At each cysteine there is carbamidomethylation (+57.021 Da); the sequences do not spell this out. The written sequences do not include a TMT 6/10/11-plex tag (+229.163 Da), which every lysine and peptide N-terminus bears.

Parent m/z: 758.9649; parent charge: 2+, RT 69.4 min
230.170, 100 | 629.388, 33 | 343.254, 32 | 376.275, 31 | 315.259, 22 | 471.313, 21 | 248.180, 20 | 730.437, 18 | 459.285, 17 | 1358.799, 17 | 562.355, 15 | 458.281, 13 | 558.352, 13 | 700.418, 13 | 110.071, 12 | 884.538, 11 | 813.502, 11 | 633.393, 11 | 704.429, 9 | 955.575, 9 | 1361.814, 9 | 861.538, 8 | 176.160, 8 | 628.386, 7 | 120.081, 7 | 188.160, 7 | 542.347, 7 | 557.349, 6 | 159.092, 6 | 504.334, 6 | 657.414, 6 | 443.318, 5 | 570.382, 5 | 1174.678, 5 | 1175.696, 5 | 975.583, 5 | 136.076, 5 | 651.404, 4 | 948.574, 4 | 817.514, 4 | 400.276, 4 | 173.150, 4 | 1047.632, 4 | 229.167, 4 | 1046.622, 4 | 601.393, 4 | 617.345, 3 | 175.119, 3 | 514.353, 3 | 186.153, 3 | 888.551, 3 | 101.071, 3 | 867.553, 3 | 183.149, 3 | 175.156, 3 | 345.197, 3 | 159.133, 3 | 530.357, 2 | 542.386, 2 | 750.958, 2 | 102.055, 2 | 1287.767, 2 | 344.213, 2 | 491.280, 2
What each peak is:
376.275,y1 +K
562.355,y2 +W
633.393,y3 +A
704.429,y4 +A
817.514,y5 +L
888.551,y6 +A
975.583,y7 +S
1046.622,y8 +A
1174.678,y9 +Q
343.254,b1 +L
471.313,b2 +Q
542.347,b3 +A
629.388,b4 +S
700.418,b5 +A
813.502,b6 +L
884.538,b7 +A
955.575,b8 +A
315.259,a1
443.318,a2
514.353,a3
101.071,Q immonium
159.092,W immonium
230.170,intact tag
1047.632,y8 isotope
ID: LQASALAAWK 99%
Formula: C65[13C]8H119N15[15N]2O17
Monoisotopic mass: 1515.9179 Da
Share of listed intensity explained: 59%
Organism: Oreochromis niloticus
Stretches of unproven order: none

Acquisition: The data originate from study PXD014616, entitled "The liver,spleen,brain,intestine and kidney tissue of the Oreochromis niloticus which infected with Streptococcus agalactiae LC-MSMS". The sample material stems from Oreochromis niloticus niloticus. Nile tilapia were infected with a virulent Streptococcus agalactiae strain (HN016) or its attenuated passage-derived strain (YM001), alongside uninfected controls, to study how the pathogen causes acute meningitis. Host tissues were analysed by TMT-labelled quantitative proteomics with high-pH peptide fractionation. Protease: trypsin. Acquisition details: instrument Q Exactive, fragmentation HCD.